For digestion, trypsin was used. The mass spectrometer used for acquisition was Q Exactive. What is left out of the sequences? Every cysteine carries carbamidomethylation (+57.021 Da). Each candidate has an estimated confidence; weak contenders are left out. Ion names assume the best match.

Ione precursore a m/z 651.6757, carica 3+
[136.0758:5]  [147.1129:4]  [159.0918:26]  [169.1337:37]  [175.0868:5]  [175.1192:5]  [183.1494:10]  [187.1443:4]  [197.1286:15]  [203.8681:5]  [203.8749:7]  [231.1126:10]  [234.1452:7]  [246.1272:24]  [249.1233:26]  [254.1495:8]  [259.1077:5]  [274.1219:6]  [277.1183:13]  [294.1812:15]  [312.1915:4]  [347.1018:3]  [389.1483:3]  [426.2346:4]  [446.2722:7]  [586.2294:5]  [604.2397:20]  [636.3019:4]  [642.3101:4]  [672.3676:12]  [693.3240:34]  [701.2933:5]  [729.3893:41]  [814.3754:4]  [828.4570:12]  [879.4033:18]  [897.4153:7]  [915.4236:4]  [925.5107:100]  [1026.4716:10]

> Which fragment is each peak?
175.12 -> y1; 446.27 -> y4; 672.37 -> y6; 729.39 -> y7; 828.46 -> y8; 925.51 -> y9; 274.12 -> b2; 389.15 -> b3; 604.24 -> b6; 701.29 -> b7; 814.38 -> b8; 915.42 -> b9; 586.23 -> b6-H2O; 897.42 -> b9-H2O; 246.13 -> a2; 169.13 -> int PV-CO; 197.13 -> int PV; 254.15 -> int PVG; 294.18 -> int PIT-H2O; 312.19 -> int PIT

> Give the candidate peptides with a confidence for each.
CIDTGGPITIPVGPETLGR - 0.99
Apparently also in the isolation window: EFFWGCELSK (2+), giving 147.11 -> y1; 234.15 -> y2; 277.12 -> b2; 636.30 -> y5; 693.32 -> y6; 879.40 -> y7; 1026.47 -> y8